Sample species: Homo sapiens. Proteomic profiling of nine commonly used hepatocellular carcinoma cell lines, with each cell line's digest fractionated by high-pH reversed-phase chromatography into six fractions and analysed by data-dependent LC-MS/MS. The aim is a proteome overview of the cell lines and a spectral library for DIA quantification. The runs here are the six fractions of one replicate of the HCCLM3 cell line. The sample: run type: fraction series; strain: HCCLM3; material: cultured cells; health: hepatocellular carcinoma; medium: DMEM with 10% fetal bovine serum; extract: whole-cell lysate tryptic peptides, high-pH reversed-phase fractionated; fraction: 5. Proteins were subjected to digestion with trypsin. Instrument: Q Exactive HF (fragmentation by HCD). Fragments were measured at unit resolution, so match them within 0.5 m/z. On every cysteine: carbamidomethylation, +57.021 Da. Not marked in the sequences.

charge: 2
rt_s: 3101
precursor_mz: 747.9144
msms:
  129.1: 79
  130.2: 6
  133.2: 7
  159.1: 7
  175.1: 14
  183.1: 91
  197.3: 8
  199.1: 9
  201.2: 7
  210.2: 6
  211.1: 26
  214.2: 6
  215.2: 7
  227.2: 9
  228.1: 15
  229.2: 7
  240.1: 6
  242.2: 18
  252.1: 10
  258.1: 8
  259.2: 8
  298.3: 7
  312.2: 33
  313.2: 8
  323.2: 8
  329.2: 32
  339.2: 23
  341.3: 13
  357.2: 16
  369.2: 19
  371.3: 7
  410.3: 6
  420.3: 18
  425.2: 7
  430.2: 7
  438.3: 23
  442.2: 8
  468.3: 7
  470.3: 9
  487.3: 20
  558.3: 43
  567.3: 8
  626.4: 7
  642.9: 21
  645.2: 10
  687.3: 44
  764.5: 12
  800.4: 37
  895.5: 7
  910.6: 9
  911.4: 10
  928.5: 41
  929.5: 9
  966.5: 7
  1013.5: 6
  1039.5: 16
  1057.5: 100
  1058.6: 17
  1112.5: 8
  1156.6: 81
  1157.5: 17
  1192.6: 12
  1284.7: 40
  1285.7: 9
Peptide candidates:
* PIKVEQIEAGTPGR 99%
Mods: none | Elemental formula: C65H111N19O21 | Monoisotopic mass: 1493.8202 Da | Explained intensity: 68% | Protein: Thioredoxin reductase 1, cytoplasmic (TXNRD1, Q16881) | Residues: 403-416 | Protein's organism: Homo sapiens | Observed mass: 1493.814 Da | Cleavage: one end was not made by the enzyme
Marked peaks: y1 (175.1), a2 (183.1), b2 (211.1), y2-H2O (214.2), y2-NH3 (215.2), y3-NH3 (312.2), y3 (329.2), b3 (339.2), a4 (410.3), b4-H2O (420.3), y4 (430.2), b4 (438.3), y5 (487.3), y6 (558.3), b5 (567.3), y12(2+) (642.9), y7 (687.3), y8 (800.4), y9-H2O (910.6), y9-NH3 (911.4), y9 (928.5), y9 M+1 (929.5), y10-H2O (1039.5), y10 (1057.5), y10 M+1 (1058.6), y11 (1156.6), y11 M+1 (1157.5), y12 (1284.7), y12 M+1 (1285.7)